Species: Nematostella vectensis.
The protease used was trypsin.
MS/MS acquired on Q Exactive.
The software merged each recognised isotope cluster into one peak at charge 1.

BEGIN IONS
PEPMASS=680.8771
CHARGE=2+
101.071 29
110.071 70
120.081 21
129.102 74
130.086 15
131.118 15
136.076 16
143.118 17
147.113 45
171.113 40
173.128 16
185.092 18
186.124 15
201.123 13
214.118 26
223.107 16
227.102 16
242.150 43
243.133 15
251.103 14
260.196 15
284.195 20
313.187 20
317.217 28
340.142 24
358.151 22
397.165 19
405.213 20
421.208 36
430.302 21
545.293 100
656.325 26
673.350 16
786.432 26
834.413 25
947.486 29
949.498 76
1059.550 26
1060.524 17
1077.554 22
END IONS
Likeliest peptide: VAIQYIQPETAK
ID confidence: confident, 99%
Modified residues: none
Formula: C62H101N15O19
Calculated monoisotopic mass: 1359.7398 Da
Error: -0.1 ppm
Matched intensity: 60%
Source protein: mRNA export factor (NEMVEDRAFT_v1g199227, A7RMB7)
Protein's organism: Nematostella vectensis
Residues the ladder does not order: V1-A2, P8-A11
What each peak is: 101.071 = Imm-Q; 129.102 = y1-H2O; 130.086 = y1-NH3; 136.076 = Imm-Y; 143.118 = a2; 147.113 = y1; 171.113 = b2; 201.123 = y2-NH3; 227.102 = internal-PE; 242.150 = internal-IQ; 284.195 = b3; 313.187 = internal-AIQ; 405.213 = internal-IQY; 545.293 = y5; 656.325 = y6-NH3; 673.350 = y6; 786.432 = y7; 949.498 = y8; 1059.550 = y9-H2O; 1060.524 = y9-NH3; 1077.554 = y9